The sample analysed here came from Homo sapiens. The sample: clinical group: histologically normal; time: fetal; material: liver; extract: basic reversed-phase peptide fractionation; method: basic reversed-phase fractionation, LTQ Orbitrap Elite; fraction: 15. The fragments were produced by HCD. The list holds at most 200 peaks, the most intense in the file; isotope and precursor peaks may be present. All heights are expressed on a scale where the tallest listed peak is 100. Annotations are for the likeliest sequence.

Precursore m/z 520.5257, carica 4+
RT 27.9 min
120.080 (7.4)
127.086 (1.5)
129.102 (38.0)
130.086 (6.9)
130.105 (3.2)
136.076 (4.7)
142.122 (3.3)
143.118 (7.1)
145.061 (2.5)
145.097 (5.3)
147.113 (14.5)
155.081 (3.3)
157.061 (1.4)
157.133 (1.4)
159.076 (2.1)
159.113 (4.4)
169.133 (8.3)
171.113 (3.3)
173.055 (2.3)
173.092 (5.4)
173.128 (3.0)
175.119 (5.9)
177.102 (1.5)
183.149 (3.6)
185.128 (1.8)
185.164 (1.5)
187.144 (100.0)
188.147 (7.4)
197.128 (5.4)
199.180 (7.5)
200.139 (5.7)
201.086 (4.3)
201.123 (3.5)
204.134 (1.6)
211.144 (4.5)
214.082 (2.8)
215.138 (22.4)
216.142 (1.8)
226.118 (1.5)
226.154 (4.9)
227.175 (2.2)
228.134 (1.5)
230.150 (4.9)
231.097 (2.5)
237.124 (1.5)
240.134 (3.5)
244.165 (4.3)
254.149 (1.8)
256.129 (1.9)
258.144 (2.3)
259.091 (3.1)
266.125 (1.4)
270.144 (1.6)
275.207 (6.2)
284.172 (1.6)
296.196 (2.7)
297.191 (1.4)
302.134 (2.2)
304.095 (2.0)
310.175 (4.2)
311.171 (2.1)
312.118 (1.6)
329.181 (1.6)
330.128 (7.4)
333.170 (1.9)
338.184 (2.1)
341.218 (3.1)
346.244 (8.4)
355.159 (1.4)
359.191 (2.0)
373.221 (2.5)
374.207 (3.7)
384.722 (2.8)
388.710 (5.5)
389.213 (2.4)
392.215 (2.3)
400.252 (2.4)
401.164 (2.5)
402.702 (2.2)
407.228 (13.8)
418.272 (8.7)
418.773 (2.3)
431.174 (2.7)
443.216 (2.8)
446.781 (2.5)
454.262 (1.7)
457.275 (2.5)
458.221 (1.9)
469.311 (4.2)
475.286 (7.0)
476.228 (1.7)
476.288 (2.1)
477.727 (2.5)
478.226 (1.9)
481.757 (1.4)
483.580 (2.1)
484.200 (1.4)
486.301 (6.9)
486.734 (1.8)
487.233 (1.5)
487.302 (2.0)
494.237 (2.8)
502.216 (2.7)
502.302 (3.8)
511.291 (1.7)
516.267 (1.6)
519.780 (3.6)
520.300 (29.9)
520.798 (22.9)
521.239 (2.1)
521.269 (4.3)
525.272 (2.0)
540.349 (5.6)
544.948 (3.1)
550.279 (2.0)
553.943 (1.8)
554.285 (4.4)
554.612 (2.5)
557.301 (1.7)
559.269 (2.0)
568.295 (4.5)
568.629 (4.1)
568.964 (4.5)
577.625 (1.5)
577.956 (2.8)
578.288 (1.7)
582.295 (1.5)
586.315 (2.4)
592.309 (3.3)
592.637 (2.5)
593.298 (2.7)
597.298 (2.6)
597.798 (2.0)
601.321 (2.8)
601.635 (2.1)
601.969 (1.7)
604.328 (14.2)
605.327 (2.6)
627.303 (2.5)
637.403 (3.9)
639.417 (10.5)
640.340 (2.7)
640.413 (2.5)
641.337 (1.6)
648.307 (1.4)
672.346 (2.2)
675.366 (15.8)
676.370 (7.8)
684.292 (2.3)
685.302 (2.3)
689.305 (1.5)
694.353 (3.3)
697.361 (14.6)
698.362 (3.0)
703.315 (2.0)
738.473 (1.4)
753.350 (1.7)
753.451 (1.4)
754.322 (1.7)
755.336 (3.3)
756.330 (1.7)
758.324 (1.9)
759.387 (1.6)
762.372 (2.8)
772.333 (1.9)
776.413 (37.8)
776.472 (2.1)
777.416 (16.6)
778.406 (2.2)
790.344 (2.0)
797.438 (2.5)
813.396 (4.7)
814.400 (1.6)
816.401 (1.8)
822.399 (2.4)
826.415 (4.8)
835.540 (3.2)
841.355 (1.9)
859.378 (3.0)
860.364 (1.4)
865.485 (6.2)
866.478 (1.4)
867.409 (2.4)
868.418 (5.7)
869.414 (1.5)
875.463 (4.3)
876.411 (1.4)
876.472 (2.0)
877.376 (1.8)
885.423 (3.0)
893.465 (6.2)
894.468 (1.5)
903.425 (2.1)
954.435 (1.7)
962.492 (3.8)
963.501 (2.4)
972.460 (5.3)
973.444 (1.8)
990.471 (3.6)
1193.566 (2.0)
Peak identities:
mz,ion
147.113,y1 +K
275.207,y2 +K
346.244,y3 +A
475.286,y4 +E
604.328,y5 +E
675.366,y6 +A
338.184,y6++
776.413,y7 +T
388.710,y7++
481.757,y9++ +SV
525.272,y10++ +S
597.298,y12++ +SG
215.138,b2 +TL
129.102,y1-H2O
130.086,y1-NH3
457.275,y4-H2O
586.315,y5-H2O
329.181,y6-H2O++
759.387,y7-NH3
753.350,y15-NH3++
197.128,b2-H2O
797.438,b7-H2O
550.279,b11-H2O++
694.353,b14-NH3++
187.144,a2
516.267,p-NH3++++
145.061,SG internal
145.097,TA-CO internal
155.081,TA-H2O internal
159.076,AS internal
173.092,TA internal
173.128,VT-CO internal
199.180,LI-CO internal
200.139,AK internal
201.086,EA internal
201.123,VT internal
227.175,LI internal
230.150,TK internal
231.097,EE-CO internal
240.134,KE-H2O internal
258.144,KE internal
259.091,EE internal
302.134,TAE internal
312.118,EEA-H2O internal
330.128,EEA internal
359.191,TKE internal
401.164,AEEA internal
431.174,TAEE internal
458.221,KEEA internal
130.105,y1-H2O isotope
188.147,a2 isotope
216.142,b2 isotope
389.213,y7++ isotope
476.288,y4 isotope
597.798,y12++ isotope
605.327,y5 isotope
676.370,y6 isotope
777.416,y7 isotope
Call: TLITKEEASGSSVTAEEAKK (0.90)
Elemental formula: C87H151N23O35
Monoisotopic mass: 2078.0743 Da
Precursor error: -0.3 ppm
Matched intensity: 48%
Bonds covered: 11 of 19
Taxon: Homo sapiens
Observed mass: 2078.074 Da
Order not shown by the fragments: T1-L2, I3-A8, S9-G10, S12-V13